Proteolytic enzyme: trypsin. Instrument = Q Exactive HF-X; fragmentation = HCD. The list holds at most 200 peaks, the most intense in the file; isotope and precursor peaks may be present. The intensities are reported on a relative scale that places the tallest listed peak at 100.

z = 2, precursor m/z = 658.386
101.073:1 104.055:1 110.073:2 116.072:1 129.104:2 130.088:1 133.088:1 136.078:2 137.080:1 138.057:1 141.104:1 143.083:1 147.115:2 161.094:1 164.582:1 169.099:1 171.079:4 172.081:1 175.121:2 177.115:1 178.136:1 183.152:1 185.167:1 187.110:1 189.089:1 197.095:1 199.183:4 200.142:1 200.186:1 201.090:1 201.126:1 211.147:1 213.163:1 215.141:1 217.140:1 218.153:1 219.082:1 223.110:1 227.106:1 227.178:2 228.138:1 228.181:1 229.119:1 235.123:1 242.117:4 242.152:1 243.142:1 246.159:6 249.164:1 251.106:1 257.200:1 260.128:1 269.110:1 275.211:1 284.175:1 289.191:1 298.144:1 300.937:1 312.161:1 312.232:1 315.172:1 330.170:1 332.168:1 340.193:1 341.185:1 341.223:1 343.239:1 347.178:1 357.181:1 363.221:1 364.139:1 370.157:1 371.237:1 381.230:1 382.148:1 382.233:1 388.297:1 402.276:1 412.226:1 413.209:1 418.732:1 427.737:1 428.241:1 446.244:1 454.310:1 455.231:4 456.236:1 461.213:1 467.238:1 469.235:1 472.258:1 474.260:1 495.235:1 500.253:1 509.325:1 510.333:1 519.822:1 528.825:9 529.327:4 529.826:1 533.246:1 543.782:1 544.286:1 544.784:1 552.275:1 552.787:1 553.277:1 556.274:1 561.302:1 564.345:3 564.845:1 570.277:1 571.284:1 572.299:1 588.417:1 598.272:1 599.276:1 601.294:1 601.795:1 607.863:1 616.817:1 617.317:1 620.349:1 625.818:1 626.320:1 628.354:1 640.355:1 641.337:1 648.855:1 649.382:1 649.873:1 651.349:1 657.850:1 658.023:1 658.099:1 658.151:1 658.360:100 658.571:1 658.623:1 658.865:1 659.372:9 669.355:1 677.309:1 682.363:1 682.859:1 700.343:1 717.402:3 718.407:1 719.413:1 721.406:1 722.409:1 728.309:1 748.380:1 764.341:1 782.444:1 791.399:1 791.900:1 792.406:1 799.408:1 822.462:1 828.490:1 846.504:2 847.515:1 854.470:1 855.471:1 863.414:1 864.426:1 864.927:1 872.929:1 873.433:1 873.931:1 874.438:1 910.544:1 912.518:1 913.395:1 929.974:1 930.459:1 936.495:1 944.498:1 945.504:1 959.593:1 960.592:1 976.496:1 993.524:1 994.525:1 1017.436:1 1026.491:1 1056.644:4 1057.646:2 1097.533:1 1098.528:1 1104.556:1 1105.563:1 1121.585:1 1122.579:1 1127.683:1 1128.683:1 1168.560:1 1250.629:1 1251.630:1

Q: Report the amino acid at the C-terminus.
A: Lysine [K].

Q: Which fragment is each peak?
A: 147.12 y1, 275.21 y2, 388.30 y3, 588.42 y5, 846.50 y7, 959.59 y8, 1056.64 y9, 528.83 y9(2+), 1127.68 y10, 564.35 y10(2+), 607.86 y11(2+), 189.09 b2, 260.13 b3, 357.18 b4, 129.10 y1-H2O, 130.09 y1-NH3, 257.20 y2-H2O, 828.49 y7-H2O, 519.82 y9-H2O(2+), 171.08 b2-H2O, 242.12 b3-H2O, 161.09 a2, 649.38 prec-H2O(2+), 649.87 prec-NH3(2+), 340.19 PLE internal, 469.24 PLEE internal, 669.36 PLEESL internal, 172.08 b2-H2O M+1, 529.33 y9(2+) M+1, 529.83 y9(2+) M+2, 564.85 y10(2+) M+1, 960.59 y8 M+1, 1057.65 y9 M+1, 1128.68 y10 M+1

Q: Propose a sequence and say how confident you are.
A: TSAPLEESLIKK
Estimated probability: 99%
Competing matches: none found
Another precursor seems to contribute: LDTMHPSMLAAK, 2+, precursor 657.84. Ions: 218.15 y2, 229.12 b2, 289.19 y3, 330.17 b3, 402.28 y4, 461.21 b4, 598.27 b5, 620.35 y6, 717.40 y7, 854.47 y8, 1026.49 b9, 1097.53 b10, 1168.56 b11